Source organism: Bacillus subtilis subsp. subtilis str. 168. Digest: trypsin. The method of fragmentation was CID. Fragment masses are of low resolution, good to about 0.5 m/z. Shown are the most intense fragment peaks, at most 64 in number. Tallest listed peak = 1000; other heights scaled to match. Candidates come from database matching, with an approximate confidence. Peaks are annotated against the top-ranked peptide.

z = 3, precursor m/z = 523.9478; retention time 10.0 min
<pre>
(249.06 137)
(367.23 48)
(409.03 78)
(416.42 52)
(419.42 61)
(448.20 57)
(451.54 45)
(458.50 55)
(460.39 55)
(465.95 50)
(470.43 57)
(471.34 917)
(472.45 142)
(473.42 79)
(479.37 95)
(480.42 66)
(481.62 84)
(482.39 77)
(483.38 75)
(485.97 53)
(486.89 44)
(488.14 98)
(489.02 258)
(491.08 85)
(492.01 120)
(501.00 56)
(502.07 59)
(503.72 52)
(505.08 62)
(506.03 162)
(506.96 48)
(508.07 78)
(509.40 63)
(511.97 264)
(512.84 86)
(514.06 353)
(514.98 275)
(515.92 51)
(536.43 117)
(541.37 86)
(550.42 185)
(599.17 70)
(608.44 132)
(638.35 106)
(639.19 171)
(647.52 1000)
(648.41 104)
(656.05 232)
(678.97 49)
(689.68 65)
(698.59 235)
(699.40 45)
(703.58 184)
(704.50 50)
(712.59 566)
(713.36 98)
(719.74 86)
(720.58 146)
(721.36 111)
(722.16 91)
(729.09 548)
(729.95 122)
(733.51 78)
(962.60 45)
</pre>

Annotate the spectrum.
249.06 a2, 419.42 y8²⁺, 471.34 y5, 472.45 y5 iso1, 481.62 b7²⁺, 488.14 y9²⁺, 541.37 b8-H2O²⁺, 550.42 b8²⁺, 608.44 y6, 638.35 y11-H2O²⁺, 647.52 y11²⁺, 656.05 b11²⁺, 703.58 b12-H2O²⁺, 712.59 b12²⁺, 729.09 y12²⁺, 733.51 b5, 962.60 b7

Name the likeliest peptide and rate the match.
IYYRHTQHPGGLK - very high

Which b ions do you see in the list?
b5, b7, b8, b11 and b12.

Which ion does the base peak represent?
What appears at m/z 647.52 is y11²⁺, namely the last 11 residues (YRHTQHPGGLK), charge 2+.

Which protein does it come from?
Large ribosomal subunit protein uL13 (rplM, P70974), residues 74 to 86.